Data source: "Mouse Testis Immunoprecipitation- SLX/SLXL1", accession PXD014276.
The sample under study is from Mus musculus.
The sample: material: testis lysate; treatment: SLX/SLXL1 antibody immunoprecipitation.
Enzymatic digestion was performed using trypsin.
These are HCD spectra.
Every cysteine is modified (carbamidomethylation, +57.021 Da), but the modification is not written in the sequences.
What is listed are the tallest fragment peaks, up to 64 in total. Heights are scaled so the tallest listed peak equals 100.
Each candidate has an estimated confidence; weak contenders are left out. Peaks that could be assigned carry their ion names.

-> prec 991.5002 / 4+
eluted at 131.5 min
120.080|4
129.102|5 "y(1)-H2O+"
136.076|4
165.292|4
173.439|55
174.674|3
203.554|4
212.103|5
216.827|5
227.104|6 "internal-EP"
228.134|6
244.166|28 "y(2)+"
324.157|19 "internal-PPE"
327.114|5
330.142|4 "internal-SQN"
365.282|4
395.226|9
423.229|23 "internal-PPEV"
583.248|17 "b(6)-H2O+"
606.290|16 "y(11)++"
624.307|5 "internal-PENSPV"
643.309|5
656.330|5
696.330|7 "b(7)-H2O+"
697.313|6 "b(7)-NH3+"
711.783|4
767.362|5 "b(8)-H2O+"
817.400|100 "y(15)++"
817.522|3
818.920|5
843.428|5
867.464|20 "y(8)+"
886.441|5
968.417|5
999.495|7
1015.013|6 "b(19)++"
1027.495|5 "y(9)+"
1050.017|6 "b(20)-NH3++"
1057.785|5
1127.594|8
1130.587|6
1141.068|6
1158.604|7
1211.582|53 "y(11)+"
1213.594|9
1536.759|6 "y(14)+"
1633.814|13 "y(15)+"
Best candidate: EASQNALALVIHEPVNENVSLTPPEVPSCPENSPVPK, 60%
Neutral mass: 3961.972 Da